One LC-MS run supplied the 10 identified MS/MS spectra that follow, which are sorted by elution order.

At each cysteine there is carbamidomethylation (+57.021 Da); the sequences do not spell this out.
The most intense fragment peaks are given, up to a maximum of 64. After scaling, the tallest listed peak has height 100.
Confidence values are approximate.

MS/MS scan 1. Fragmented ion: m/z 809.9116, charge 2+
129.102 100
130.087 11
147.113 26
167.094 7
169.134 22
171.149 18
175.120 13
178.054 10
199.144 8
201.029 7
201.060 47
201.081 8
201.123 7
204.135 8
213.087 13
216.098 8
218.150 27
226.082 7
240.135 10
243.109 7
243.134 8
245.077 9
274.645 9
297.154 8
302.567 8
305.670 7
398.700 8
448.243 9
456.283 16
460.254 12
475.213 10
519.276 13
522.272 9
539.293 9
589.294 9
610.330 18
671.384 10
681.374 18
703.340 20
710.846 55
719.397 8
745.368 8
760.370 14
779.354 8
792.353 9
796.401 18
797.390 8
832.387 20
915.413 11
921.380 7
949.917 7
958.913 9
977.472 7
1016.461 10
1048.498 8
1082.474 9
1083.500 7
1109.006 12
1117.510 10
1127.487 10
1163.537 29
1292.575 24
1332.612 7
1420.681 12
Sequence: VVKEGEEETVATEAK
P(correct): 99%
Alternatives: -
Peaks accounted for: y1-H2O at 129.10 | y1-NH3 at 130.09 | y1 at 147.11 | a2 at 171.15 | b2 at 199.14 | y2-NH3 at 201.12 | y2 at 218.15 | y4 at 448.24 | b4 at 456.28 | y5 at 519.28 | y13++ at 710.85 | y7 at 719.40 | y14++ at 760.37 | y9 at 977.47 | b10-NH3 at 1083.50 | y11 at 1163.54 | y12 at 1292.58 | y13 at 1420.68

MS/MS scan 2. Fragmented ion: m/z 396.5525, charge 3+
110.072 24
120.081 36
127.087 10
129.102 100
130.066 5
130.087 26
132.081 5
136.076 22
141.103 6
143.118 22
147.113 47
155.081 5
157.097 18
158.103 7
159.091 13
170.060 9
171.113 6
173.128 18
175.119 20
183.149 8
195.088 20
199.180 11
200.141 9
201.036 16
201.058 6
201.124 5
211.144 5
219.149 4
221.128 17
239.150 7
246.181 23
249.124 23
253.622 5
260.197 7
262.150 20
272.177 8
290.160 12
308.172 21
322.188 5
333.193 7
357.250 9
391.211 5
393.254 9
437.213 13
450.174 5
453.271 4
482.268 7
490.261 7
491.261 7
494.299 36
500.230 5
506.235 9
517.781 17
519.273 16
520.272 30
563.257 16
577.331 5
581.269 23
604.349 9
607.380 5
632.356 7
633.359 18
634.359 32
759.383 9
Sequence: HGIESGITFVK
P(correct): 99%
Alternatives: -
Peaks accounted for: H immonium at 110.07 | F immonium at 120.08 | y1-H2O at 129.10 | y1-NH3 at 130.09 | y1 at 147.11 | b2 at 195.09 | y2 at 246.18 | b5-H2O++ at 253.62 | b3-H2O at 290.16 | b3 at 308.17 | y3 at 393.25 | b4 at 437.21 | y4 at 494.30 | b5-H2O at 506.24 | b6-H2O at 563.26 | b6 at 581.27 | y5 at 607.38

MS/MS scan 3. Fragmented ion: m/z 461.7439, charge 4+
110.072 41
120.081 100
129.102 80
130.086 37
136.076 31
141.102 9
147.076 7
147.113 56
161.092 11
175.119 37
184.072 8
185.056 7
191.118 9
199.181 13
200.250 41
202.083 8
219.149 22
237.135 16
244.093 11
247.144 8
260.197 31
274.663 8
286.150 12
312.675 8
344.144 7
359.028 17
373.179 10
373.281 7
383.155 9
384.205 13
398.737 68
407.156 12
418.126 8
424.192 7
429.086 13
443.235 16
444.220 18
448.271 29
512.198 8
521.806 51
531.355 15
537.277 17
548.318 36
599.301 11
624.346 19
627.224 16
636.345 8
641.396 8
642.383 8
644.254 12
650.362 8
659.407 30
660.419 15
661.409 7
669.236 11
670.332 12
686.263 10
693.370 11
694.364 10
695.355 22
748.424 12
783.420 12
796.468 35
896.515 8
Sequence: NDTKEDVFVHQSAIIK
P(correct): 99%
Alternatives: -
Peaks accounted for: H immonium at 110.07 | F immonium at 120.08 | y1-H2O at 129.10 | y1-NH3 at 130.09 | y1 at 147.11 | a2 at 202.08 | VF-CO internal at 219.15 | VH internal at 237.14 | VF internal at 247.14 | y2 at 260.20 | EDV internal at 344.14 | y3 at 373.28 | FVH internal at 384.21 | y7++ at 398.74 | HQSA internal at 424.19 | y8++ at 448.27 | y9++ at 521.81 | y5 at 531.36 | y6-H2O at 641.40 | y6-NH3 at 642.38 | y6 at 659.41 | b6-NH3 at 686.26 | y12++ at 693.37 | y13-H2O++ at 748.42 | y7 at 796.47

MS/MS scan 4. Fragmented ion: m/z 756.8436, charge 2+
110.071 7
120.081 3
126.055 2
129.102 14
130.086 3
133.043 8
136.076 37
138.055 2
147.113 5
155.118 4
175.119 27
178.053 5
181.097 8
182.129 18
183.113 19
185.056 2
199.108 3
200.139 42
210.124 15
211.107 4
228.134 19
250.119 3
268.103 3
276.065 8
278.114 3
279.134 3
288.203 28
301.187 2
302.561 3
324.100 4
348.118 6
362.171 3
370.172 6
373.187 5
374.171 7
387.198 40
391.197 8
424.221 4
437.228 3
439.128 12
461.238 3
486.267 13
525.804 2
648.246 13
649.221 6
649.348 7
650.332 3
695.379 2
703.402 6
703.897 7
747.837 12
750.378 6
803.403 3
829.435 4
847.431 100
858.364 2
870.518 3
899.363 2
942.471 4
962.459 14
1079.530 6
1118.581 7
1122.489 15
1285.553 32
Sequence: QVYCDPTYVPDR
P(correct): 99%
Alternatives: -
Peaks accounted for: C(cam) immonium at 133.04 | Y immonium at 136.08 | y1 at 175.12 | PT-H2O internal at 181.10 | PT internal at 199.11 | a2 at 200.14 | b2-H2O at 210.12 | b2-NH3 at 211.11 | b2 at 228.13 | CD internal at 276.07 | YC internal at 324.10 | PTY internal at 362.17 | y3-NH3 at 370.17 | b3-H2O at 373.19 | b3-NH3 at 374.17 | y3 at 387.20 | b3 at 391.20 | y7++ at 424.22 | YCD internal at 439.13 | PTYV internal at 461.24 | y4 at 486.27 | b5-H2O at 648.25 | p-H2O++ at 747.84 | y6 at 750.38 | y7 at 847.43 | y8 at 962.46 | y9 at 1122.49 | y10 at 1285.55

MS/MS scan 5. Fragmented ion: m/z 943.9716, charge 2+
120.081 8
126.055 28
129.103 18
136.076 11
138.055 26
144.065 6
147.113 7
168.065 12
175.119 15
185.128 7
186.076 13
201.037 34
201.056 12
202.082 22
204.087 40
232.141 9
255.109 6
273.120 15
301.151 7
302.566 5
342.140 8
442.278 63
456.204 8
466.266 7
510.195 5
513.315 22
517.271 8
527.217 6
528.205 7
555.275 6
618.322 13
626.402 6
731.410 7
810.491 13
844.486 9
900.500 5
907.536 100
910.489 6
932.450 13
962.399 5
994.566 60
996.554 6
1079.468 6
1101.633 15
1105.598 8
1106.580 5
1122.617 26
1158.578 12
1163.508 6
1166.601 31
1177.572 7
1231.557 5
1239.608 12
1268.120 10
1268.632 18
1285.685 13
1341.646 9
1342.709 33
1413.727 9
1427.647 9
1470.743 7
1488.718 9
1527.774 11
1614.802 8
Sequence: NSASGGAGYQSPPSLAPLGR
P(correct): 99%
Alternatives: -
Peaks accounted for: Y immonium at 136.08 | y1 at 175.12 | LA internal at 185.13 | b2 at 202.08 | y2 at 232.14 | b3-H2O at 255.11 | b3 at 273.12 | b4-H2O at 342.14 | y4 at 442.28 | PPSLA internal at 466.27 | y5 at 513.32 | b7-H2O at 527.22 | b7-NH3 at 528.21 | y6 at 626.40 | y8 at 810.49 | y9 at 907.54 | b11-H2O at 962.40 | y10 at 994.57 | y11-NH3 at 1105.60 | y11 at 1122.62 | y12 at 1285.69 | y13 at 1342.71 | y14 at 1413.73 | b16-H2O at 1427.65 | y15 at 1470.74 | y16 at 1527.77 | y17 at 1614.80

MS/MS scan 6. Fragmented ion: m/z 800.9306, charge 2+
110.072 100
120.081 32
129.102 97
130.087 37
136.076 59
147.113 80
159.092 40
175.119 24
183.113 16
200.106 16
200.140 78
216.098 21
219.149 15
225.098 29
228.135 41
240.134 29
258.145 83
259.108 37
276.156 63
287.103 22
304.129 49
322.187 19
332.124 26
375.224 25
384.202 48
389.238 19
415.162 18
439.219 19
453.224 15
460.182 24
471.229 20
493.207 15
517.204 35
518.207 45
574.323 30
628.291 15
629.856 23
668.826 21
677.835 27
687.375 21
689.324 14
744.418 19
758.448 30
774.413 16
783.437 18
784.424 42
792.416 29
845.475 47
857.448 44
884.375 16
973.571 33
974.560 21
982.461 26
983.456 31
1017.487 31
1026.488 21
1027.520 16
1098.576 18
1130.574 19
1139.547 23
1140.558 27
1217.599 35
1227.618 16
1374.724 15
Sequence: NLDDGLKTAVAQVEK
P(correct): 99%
Alternatives: -
Peaks accounted for: y1-H2O at 129.10 | y1-NH3 at 130.09 | y1 at 147.11 | a2 at 200.14 | b2 at 228.14 | y2-H2O at 258.15 | y2 at 276.16 | y3 at 375.22 | y5 at 574.32 | b6 at 628.29 | y12++ at 629.86 | y13++ at 687.38 | y7 at 744.42 | p-NH3++ at 792.42 | y8 at 845.48 | b8 at 857.45 | y9 at 973.57 | b11 at 1098.58

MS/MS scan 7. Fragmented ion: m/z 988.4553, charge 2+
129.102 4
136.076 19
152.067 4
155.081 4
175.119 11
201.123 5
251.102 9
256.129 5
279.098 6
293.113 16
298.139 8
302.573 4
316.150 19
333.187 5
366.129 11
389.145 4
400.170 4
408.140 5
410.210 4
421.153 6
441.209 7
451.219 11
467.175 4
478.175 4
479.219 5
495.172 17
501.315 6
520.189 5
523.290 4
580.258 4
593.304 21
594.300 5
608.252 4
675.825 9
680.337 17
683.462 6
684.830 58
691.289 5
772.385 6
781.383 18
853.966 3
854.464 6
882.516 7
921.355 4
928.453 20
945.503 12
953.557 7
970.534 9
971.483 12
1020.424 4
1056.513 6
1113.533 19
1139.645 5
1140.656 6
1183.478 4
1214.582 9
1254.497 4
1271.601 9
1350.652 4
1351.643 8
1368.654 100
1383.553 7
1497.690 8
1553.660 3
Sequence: ISDYEPGTGQFTSPYSAR
P(correct): 99%
Alternatives: -
Peaks accounted for: Y immonium at 136.08 | PG internal at 155.08 | y1 at 175.12 | b2 at 201.12 | YS internal at 251.10 | PGT internal at 256.13 | DY internal at 279.10 | YE internal at 293.11 | b3-H2O at 298.14 | b3 at 316.15 | y3 at 333.19 | SDY internal at 366.13 | DYE internal at 408.14 | PGTGQ internal at 441.21 | SDYE internal at 495.17 | a5 at 580.26 | y5 at 593.30 | b5 at 608.25 | y13-H2O++ at 675.83 | y6 at 680.34 | y13++ at 684.83 | y7 at 781.38 | y8 at 928.45 | y9 at 1056.51 | y10 at 1113.53 | y11 at 1214.58 | y12 at 1271.60 | y13-H2O at 1350.65 | y13 at 1368.65 | y14 at 1497.69

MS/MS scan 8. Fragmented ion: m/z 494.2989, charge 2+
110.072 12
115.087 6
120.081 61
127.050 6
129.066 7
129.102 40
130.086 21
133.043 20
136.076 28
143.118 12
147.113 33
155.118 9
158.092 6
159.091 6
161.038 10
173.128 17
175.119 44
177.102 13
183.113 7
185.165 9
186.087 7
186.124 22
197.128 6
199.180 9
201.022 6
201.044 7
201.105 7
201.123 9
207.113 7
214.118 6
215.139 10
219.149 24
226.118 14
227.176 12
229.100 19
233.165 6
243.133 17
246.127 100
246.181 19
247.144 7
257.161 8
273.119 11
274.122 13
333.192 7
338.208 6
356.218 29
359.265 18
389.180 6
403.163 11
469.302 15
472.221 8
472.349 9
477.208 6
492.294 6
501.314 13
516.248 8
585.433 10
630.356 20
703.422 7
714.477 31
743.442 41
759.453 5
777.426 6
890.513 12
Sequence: CIEIILVK
P(correct): 95%
Alternatives: -
Peaks accounted for: y1-H2O at 129.10 | y1-NH3 at 130.09 | a1 at 133.04 | y1 at 147.11 | a2 at 246.13 | y2 at 246.18 | b2 at 274.12 | IEI-H2O internal at 338.21 | IEI internal at 356.22 | y3 at 359.27 | b3 at 403.16 | IEII internal at 469.30 | y4 at 472.35 | b4 at 516.25 | y5 at 585.43 | y6 at 714.48

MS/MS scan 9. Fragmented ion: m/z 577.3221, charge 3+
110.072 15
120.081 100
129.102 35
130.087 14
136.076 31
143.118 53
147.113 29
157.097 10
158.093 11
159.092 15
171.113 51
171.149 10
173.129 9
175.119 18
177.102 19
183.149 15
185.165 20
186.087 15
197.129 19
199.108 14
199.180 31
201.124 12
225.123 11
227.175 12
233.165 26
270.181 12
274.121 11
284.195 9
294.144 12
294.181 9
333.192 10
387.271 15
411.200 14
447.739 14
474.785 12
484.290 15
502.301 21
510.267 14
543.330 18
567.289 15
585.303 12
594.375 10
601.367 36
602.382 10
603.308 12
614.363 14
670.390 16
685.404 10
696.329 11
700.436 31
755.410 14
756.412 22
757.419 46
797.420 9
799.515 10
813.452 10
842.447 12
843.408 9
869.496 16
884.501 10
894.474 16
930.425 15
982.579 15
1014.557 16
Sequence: TPIGSFLGSLSSVHVTK
P(correct): 90%
Alternatives: -
Peaks accounted for: H immonium at 110.07 | F immonium at 120.08 | y1-H2O at 129.10 | y1-NH3 at 130.09 | y1 at 147.11 | a2 at 171.11 | b2 at 199.11 | a3 at 284.20 | b3-H2O at 294.18 | SSVH internal at 411.20 | y4 at 484.29 | b6-H2O at 585.30 | b6 at 603.31 | y6 at 670.39 | b8-H2O at 755.41 | y7 at 757.42 | b9-H2O at 842.45 | y10 at 1014.56

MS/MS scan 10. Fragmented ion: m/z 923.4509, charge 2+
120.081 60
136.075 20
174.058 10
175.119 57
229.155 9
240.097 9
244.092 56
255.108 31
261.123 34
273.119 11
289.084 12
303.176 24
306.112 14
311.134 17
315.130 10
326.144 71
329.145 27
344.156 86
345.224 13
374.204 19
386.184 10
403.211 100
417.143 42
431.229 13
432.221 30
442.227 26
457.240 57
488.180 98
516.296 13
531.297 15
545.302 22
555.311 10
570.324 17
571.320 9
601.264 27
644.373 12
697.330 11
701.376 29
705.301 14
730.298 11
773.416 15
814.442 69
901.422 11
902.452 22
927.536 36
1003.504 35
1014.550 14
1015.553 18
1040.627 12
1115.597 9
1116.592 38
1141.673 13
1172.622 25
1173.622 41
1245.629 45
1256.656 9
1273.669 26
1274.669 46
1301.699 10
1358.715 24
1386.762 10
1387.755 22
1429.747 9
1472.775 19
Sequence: (ac)-MDQAIELTEEVIEQR
P(correct): 99%
Alternatives: -
Peaks accounted for: b1 at 174.06 | y1 at 175.12 | b2 at 289.08 | y2 at 303.18 | DQA internal at 315.13 | b3 at 417.14 | y3 at 432.22 | QAIE internal at 442.23 | b4 at 488.18 | y4 at 545.30 | b5 at 601.26 | y5 at 644.37 | b6 at 730.30 | y6 at 773.42 | y7 at 902.45 | y8 at 1003.50 | y9 at 1116.59 | y10 at 1245.63 | y11 at 1358.72 | y12 at 1429.75

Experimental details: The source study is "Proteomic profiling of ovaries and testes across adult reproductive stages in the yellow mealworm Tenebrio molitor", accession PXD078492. organism=Tenebrio molitor. Gonad proteins digested to peptides; EASY-nLC 1200 with C18 trap and 15 cm analytical column, 120-min gradient, Q Exactive HF, data-dependent acquisition. The sample: material: ovary; time: 1 days post-eclosion. The proteins were cleaved with trypsin. Acquisition details: instrument Q Exactive HF, fragmentation HCD.